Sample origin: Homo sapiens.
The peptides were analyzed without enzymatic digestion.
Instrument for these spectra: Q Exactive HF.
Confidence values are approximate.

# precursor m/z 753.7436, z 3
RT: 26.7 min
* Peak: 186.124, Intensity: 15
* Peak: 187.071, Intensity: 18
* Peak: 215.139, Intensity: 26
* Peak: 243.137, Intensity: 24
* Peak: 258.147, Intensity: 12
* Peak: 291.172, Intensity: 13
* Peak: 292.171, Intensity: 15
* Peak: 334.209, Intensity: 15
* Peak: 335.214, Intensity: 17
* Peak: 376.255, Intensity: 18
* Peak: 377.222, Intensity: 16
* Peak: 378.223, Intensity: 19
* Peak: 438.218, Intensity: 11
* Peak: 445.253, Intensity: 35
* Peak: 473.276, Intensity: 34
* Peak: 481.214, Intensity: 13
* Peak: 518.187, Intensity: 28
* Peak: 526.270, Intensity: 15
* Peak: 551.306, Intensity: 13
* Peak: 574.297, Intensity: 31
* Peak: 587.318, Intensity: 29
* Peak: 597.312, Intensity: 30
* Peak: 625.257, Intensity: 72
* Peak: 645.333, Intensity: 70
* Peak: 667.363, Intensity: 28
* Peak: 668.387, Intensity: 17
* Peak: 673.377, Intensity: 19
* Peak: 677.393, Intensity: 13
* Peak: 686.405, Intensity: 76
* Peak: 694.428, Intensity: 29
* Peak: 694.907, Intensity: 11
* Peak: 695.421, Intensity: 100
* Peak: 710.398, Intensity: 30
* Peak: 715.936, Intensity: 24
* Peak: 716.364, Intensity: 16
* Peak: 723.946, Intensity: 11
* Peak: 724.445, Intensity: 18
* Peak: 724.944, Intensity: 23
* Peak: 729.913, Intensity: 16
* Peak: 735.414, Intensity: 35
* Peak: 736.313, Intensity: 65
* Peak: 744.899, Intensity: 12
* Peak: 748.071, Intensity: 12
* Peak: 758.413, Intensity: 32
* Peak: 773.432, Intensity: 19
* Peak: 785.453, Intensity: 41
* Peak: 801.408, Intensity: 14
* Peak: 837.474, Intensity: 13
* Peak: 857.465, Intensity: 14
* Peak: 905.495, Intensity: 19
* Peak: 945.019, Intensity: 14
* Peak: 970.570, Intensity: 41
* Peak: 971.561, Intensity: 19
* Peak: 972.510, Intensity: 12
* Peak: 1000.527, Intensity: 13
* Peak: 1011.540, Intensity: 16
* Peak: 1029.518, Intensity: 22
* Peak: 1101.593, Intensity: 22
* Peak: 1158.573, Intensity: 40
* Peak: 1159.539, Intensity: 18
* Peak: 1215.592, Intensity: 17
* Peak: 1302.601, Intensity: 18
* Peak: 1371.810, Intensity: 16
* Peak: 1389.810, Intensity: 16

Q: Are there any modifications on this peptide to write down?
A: None.

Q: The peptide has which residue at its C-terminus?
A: Lysine (K)

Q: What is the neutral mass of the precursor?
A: The value is 2258.209 Da, the product of (m/z − 1.00728) and 3.

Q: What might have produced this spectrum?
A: IEQNTKSPLFMGKVVNPTQK (prob. 99%)

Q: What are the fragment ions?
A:
- 645.333: b11++
- 785.453: y7
- 970.570: y9
- 473.276: y4
- 587.318: y5
- 215.139: a2
- 243.137: b2
- 1101.593: y10
- 773.432: y14++
- 729.913: y13++
- 1011.540: b9
- 945.019: y17++
- 801.408: b7
- 1000.527: y18-NH3++
- 551.306: y10++
- 837.474: y15++
- 258.147: y2-NH3
- 748.071: precursor-NH3+++

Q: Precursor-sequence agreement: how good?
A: That is an error of -0.1 ppm, since the calculated m/z is 753.7437.

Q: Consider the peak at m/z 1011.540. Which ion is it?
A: The annotation at m/z 1011.540 is b9, which stands for the first 9 residues (IEQNTKSPL), charge 1+.

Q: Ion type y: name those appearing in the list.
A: y4, y5, y7, y9, y10, y13, y14, y15 and y17.